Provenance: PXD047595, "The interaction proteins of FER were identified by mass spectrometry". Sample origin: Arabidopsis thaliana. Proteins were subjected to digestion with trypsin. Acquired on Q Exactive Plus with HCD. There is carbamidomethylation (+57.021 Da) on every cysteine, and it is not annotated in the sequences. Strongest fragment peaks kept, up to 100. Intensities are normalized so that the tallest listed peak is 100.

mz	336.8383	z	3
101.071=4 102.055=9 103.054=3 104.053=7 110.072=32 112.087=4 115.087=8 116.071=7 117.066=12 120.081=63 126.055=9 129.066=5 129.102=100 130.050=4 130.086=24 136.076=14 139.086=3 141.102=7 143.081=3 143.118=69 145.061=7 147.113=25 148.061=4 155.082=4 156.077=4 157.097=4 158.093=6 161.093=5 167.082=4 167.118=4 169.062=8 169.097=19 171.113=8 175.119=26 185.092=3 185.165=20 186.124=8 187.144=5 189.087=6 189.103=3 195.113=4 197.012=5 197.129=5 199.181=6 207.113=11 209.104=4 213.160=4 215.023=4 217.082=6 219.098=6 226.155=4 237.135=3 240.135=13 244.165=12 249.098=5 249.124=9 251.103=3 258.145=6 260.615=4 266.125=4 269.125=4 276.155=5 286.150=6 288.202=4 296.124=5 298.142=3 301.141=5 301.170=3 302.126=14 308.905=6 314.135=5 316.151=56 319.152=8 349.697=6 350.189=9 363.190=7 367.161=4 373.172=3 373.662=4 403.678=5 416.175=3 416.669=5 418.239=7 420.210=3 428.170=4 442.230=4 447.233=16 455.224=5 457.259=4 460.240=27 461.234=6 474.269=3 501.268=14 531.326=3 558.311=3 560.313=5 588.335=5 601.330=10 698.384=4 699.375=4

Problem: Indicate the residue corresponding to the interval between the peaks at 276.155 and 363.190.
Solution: A residue mass of 87.032, that of serine (S), matches the observed gap of 87.035.

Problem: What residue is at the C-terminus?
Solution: K, that is, lysine.

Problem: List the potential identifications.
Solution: GSFEKPSEK, 0.99

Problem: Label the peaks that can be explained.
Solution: Imm-E 102.055, a2 117.066, Imm-F 120.081, y1-H2O 129.102, y1-NH3 130.086, b2 145.061, y1 147.113, y2-H2O 258.145, y2 276.155, internal PSE-H2O 296.124, internal PSE 314.135, y6-H2O++ 350.189, y3 363.190, y4-H2O 442.230, y4 460.240, y5 588.335